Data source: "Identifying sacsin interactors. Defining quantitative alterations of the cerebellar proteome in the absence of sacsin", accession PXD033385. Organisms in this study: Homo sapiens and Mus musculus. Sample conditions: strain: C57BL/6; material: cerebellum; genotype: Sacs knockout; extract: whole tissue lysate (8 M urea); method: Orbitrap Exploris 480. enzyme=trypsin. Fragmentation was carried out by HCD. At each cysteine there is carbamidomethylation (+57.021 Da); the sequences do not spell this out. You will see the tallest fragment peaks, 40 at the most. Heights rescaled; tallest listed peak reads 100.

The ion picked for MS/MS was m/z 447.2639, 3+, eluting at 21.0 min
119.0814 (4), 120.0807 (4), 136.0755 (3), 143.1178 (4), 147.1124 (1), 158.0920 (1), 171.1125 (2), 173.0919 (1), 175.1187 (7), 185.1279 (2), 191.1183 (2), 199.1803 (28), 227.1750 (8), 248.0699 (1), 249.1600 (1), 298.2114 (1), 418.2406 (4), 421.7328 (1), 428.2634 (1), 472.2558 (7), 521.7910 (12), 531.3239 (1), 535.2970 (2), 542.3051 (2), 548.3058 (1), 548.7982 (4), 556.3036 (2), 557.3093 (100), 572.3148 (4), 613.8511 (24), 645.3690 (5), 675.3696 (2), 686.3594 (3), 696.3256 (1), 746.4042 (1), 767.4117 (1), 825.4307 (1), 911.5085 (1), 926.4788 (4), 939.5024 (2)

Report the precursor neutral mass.
Neutral mass = 3 × (m/z − 1.00728) = 1338.770 Da.

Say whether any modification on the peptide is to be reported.
Modifications to report: none.

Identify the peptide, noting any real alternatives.
IIAVTRNPQTAR
Confidence in the match: 0.99
Other contenders: -

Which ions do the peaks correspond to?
[(143.1178, "internal AV-CO"), (158.0920, "y1-NH3"), (171.1125, "internal AV"), (173.0919, "internal TA"), (175.1187, "y1"), (185.1279, "internal IA"), (199.1803, "a2"), (227.1750, "b2"), (298.2114, "b3"), (421.7328, "y7^2"), (428.2634, "internal AVTR"), (472.2558, "y8^2"), (521.7910, "y9^2"), (548.3058, "y10-H2O^2"), (548.7982, "y10-NH3^2"), (557.3093, "y10^2"), (572.3148, "y5"), (613.8511, "y11^2"), (686.3594, "y6"), (825.4307, "y7-NH3"), (926.4788, "y8-NH3")]